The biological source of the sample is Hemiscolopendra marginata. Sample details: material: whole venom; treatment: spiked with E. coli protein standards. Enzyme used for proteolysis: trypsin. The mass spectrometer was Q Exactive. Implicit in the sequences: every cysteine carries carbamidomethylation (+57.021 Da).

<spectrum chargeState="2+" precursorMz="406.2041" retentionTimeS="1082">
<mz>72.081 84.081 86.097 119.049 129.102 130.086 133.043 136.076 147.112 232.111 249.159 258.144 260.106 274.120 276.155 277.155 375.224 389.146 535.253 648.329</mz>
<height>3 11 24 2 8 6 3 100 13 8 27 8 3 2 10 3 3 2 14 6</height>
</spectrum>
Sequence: YLMEGAK
Confidence in the match: fairly high, 95%
Formula: C36H58N8O11S
Precursor mass error: -1.1 ppm
Cleavages seen: 3 of 6
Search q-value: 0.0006
Protein match: Glucose dehydrogenase (A0A646QF74)
Order not fixed by the main ion series: M3-A6
Fragment assignments:
immonium K-17 84.081
immonium L/I 86.097
y1-18 129.102
y1-17 130.086
immonium Y 136.076
y1 147.112
a2 249.159
y3-17 258.144
b2 277.155
int. MEGA 389.146
y5 535.253
y6 648.329